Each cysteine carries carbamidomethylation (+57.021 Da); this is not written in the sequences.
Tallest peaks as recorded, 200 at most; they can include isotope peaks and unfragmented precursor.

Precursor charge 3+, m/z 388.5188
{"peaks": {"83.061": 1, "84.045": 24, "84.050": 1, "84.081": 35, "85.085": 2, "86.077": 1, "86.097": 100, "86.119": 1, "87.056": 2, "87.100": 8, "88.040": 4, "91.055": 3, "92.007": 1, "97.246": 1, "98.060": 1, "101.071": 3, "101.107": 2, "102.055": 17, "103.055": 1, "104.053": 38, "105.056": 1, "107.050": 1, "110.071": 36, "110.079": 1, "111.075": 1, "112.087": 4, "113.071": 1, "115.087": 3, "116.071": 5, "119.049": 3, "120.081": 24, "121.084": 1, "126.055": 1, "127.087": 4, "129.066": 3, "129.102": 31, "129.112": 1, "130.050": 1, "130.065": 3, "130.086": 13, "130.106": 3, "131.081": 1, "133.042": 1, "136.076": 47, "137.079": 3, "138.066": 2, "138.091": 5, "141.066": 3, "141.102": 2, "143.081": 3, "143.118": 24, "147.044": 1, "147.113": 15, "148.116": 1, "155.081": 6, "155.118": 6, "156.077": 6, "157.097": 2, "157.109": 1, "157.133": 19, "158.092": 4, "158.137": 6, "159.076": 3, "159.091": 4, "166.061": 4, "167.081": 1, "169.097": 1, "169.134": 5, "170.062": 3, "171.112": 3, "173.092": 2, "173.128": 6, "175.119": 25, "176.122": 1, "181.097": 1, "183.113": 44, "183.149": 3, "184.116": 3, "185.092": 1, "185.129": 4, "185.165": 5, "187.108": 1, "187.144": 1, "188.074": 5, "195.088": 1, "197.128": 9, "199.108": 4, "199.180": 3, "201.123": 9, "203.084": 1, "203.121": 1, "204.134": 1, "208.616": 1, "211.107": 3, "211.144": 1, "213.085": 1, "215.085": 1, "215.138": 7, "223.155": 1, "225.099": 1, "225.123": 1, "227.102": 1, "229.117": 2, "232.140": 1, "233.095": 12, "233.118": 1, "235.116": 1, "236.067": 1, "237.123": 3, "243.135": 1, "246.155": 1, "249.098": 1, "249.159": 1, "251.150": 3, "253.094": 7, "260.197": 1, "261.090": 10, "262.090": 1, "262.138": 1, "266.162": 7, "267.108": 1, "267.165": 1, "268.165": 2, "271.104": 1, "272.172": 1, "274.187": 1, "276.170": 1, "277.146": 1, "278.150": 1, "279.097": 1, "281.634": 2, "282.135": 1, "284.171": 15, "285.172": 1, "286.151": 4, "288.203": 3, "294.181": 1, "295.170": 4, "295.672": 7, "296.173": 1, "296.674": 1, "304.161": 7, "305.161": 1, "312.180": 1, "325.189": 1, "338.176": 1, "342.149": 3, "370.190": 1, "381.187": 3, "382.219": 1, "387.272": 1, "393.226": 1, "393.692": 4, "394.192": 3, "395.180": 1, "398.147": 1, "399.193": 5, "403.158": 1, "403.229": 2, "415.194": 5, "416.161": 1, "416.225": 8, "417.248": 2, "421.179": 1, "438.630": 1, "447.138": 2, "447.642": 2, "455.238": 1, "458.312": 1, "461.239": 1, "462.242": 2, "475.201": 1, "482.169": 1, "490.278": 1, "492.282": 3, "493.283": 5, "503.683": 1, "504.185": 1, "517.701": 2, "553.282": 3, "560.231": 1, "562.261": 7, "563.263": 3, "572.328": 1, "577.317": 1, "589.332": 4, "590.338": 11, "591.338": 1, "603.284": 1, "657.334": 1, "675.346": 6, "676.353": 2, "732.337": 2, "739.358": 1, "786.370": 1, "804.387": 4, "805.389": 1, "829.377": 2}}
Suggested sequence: EVMELYDHK
Estimated confidence: 0.99
Close rivals: nothing close
Formula: C51H78N12O17S
Error: +1.5 ppm
Matched intensity: 48%
Bond coverage: 6 of 8
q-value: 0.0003
From protein: 6-pyruvoyltetrahydropterin synthase (PANT1444_LOCUS5220, A0A7S0E831)
Precursor neutral mass: 1162.535 Da
Residues the ladder does not order: E1-V2, Y6-D7
Ion assignments:
* 84.05 = E-H2O immonium
* 84.08 = K-NH3 immonium
* 85.09 = K-NH3 immonium M+1
* 86.10 = L/I immonium
* 87.10 = L/I immonium M+1
* 88.04 = D immonium
* 101.11 = K immonium
* 102.06 = a1
* 104.05 = M immonium
* 105.06 = M immonium M+1
* 110.07 = H immonium
* 111.08 = H immonium M+1
* 129.10 = y1-H2O
* 130.09 = y1-NH3
* 136.08 = Y immonium
* 137.08 = Y immonium M+1
* 147.11 = y1
* 148.12 = y1 M+1
* 201.12 = a2
* 211.11 = b2-H2O
* 229.12 = b2
* 266.16 = y2-H2O
* 267.17 = y2-H2O M+1
* 281.63 = y4++
* 282.14 = y4++ M+1
* 284.17 = y2
* 285.17 = y2 M+1
* 338.18 = y5++
* 342.15 = b3-H2O
* 381.19 = y3-H2O
* 393.69 = y6-H2O++
* 394.19 = y6-H2O++ M+1
* 562.26 = y4
* 563.26 = y4 M+1
* 657.33 = y5-H2O
* 675.35 = y5
* 676.35 = y5 M+1
* 786.37 = y6-H2O
* 804.39 = y6
* 805.39 = y6 M+1

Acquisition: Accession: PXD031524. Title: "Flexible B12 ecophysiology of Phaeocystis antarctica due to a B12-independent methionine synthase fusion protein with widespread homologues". Sample from Phaeocystis antarctica. The peptides come from proteins digested with trypsin. The mass spectrometer was Q Exactive.